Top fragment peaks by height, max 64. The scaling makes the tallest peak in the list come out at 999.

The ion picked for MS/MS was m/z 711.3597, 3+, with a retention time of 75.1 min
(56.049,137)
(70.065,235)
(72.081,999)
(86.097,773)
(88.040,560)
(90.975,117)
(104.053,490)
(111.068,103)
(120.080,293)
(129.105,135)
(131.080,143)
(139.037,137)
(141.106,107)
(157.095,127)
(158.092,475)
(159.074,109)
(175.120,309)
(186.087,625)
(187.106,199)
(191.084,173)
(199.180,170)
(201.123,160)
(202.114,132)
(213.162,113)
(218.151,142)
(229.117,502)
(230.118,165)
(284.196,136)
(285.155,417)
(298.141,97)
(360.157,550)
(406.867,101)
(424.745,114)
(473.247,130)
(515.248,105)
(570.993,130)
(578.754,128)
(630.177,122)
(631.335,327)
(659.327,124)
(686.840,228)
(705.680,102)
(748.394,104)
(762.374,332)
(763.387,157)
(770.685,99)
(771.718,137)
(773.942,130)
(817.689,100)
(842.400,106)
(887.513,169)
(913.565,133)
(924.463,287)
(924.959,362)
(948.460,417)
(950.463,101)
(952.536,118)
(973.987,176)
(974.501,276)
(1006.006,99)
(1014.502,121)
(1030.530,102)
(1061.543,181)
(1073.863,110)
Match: unknown
Precursor neutral mass: 2131.057 Da

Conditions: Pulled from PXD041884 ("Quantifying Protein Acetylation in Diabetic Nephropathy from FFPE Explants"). The sample was taken from Homo sapiens. The study tests whether lysine acetylation and protein abundance differ in formalin-fixed paraffin-embedded kidney explant tissue from patients with diabetic kidney disease (n=5) compared with non-diabetic donors (n=7). Total proteome and acetyl-lysine immunoprecipitated peptides were profiled. The deposited runs are group-pooled samples acquired in MS/MS mode to build the peptide identification library. The sample: material: kidney explant tissue (formalin-fixed paraffin-embedded); clinical group: non-diabetic control. enzyme=trypsin. Instrument and fragmentation method: 6550 iFunnel Q-TOF LC/MS, CID.